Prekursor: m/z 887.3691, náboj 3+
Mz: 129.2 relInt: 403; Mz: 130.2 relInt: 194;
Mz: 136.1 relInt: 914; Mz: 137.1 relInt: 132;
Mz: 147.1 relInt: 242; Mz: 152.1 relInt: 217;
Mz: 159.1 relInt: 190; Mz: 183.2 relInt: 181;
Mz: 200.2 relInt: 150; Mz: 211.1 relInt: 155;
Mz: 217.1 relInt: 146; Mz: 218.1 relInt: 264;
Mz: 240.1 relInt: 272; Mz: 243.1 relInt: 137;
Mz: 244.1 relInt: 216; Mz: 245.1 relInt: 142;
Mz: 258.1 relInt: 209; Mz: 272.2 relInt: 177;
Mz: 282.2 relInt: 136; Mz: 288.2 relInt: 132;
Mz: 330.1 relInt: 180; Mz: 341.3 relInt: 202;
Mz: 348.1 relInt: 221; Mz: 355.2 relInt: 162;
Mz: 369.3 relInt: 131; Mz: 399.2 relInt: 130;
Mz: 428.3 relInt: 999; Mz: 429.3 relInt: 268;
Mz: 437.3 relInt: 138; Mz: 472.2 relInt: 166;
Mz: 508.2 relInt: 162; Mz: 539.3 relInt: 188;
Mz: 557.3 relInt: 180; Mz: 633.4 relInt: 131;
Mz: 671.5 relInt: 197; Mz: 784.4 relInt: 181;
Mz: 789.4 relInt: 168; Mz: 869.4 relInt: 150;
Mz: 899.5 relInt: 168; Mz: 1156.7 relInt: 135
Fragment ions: 147.1 = y1 | 218.1 = y2 | 428.3 = y4 | 557.3 = y5 | 671.5 = y6 | 784.4 = y7 | 899.5 = y8 | 1156.7 = y10 | 258.1 = b2 | 200.2 = y2-18 | 539.3 = y5-18 | 240.1 = b2-18 | 129.2 = y1-18 or b2(2+) | 429.3 = y4 iso1
Call: EKS[Phospho]SDDTTDAQMDEQDLNEPLAK (30%); EKSS[Phospho]DDTTDAQMDEQDLNEPLAK (25%); EKSSDDTT[Phospho]DAQMDEQDLNEPLAK (15%); EKSSDDT[Phospho]TDAQMDEQDLNEPLAK (15%)
The fragments leave the site open.
Taxon: Mus musculus | Neutral mass: 2659.085 Da

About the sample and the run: The analysed material came from Mus musculus. Instrument = Orbitrap Fusion Lumos. MS2 resolution: low (0.5 m/z tolerance).